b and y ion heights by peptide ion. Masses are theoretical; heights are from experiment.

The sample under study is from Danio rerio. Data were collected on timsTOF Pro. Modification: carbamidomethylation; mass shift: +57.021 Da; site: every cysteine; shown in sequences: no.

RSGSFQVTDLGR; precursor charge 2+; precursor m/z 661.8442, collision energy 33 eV
345.224 999 y3+
388.194 643 b4+
460.251 137 y4+
535.262 835 b5+
561.299 575 y5+
660.367 370 y6+
663.321 479 b6+
863.437 452 b8+
978.464 424 b9+
1079.548 274 y10+
1148.569 123 b11+

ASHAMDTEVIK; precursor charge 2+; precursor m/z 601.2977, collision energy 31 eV
260.197 390 y2+
296.135 999 b3+
359.265 220 y3+
367.172 351 b4+
488.308 236 y4+
498.213 483 b5+
589.356 340 y5+
613.240 401 b6+
704.383 368 y6+
714.288 247 b7+
835.423 489 y7+
843.330 439 b8+
906.460 423 y8+
942.399 296 b9+
1043.519 214 y9+
1055.483 110 b10+

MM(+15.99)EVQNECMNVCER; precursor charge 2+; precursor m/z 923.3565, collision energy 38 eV
279.083 264 b2+
304.162 321 y2+
408.126 514 b3+
464.192 999 y3+
507.194 328 b4+
563.261 271 y4+
635.253 414 b5+
677.304 328 y5+
749.296 107 b6+
808.344 200 y6+
878.338 378 b7+
968.375 335 y7+
1038.369 136 b8+
1097.417 171 y8+
1211.460 178 y9+
1339.519 542 y10+

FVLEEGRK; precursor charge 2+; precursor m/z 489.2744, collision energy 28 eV
247.144 999 b2+
360.228 610 b3+
360.235 568 y3+
489.271 294 b4+
489.278 494 y4+
618.313 95 b5+
618.321 810 y5+
675.335 473 b6+
731.405 862 y6+
830.473 116 y7+
831.436 547 b7+

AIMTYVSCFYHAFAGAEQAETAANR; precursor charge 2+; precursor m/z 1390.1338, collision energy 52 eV
316.169 143 b3+
417.217 999 b4+
431.236 619 y4+
532.284 206 y5+
732.363 190 y7+
766.380 380 b7+
860.422 143 y8+
1117.523 143 y11+
1236.543 143 b10+
1444.639 571 b12+

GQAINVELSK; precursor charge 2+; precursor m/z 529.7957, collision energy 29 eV
234.145 112 y2+
257.124 310 b3+
347.229 319 y3+
370.208 93 b4+
476.271 772 y4+
484.251 89 b5+
575.340 310 y5+
689.383 954 y6+
712.362 29 b7+
802.467 571 y7+
873.504 999 y8+

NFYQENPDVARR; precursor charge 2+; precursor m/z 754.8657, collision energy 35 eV
262.119 444 b2+
402.257 435 y3+
425.182 204 b3+
501.326 999 y4+
553.241 324 b4+
616.353 389 y5+
682.283 305 b5+
713.405 953 y6+
796.326 222 b6+
827.448 83 y7+
893.379 92 b7+
956.491 92 y8+
1008.406 111 b8+
1247.613 120 y10+

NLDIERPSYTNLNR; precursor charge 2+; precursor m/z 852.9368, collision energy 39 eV
228.134 512 b2+
343.161 474 b3+
402.246 487 y3+
456.245 474 b4+
516.289 115 y4+
617.337 307 y5+
741.389 525 b6+
838.442 551 b7+
867.432 256 y7+
925.474 115 b8+
964.485 999 y8+
1189.585 115 b10+

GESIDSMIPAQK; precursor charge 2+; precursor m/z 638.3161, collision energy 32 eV
187.071 24 b2+
274.103 27 b3+
275.171 79 y2+
346.208 48 y3+
387.187 21 b4+
443.261 999 y4+
502.214 74 b5+
556.345 66 y5+
589.246 47 b6+
687.386 48 y6+
720.287 48 b7+
774.418 188 y7+
833.371 65 b8+
889.445 212 y8+
1001.461 11 b10+
1002.529 18 y9+
1089.561 46 y10+
1129.519 5 b11+

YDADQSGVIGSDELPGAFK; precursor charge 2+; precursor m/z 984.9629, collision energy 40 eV
279.098 999 b2+
294.181 409 y2+
350.135 833 b3+
422.240 197 y4+
465.162 333 b4+
519.293 954 y5+
593.220 182 b5+
632.377 318 y6+
680.252 878 b6+
737.274 151 b7+
761.419 197 y7+
836.342 651 b8+
876.446 166 y8+
949.426 681 b9+
963.478 530 y9+
1006.448 136 b10+
1020.500 439 y10+
1133.584 288 y11+
1232.652 182 y12+

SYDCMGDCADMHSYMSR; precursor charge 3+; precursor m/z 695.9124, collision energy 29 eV
251.103 255 b2+
262.151 418 y2+
366.130 571 b3+
390.677 866 y6++
393.191 469 y3+
456.197 500 y7++
526.160 652 b4+
549.229 428 y9++
556.255 449 y4+
629.244 724 y10++
643.287 642 y5+
657.201 357 b5+
686.758 377 y11++
714.222 92 b6+
715.268 999 y12++
780.346 764 y6+
780.789 887 y13++
829.249 224 b7+
860.804 642 y14++
911.386 112 y7+
918.317 918 y15++
999.849 285 y16++
1026.413 275 y8+
1097.450 357 y9+
1372.508 92 y11+

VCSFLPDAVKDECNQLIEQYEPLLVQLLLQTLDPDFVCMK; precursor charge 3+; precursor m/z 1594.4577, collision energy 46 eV
438.184 180 y3+
494.207 679 b4+
607.291 999 b5+
896.400 999 y7+
938.932 799 b16++
1011.427 180 y8+
1117.571 460 b10+
1481.222 180 b25++

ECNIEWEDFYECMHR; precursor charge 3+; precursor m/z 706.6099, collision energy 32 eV
290.081 999 b2+
312.178 517 y2+
448.181 115 y6++
521.715 735 y7++
603.249 126 y4+
643.750 310 y9++
646.250 758 b5+
732.292 597 y5+
736.790 873 y10++
801.311 815 y11++
832.329 299 b6+
895.355 368 y6+
914.875 609 y13++
994.890 356 y14++
1042.423 379 y7+
1076.399 218 b8+
1286.493 253 y9+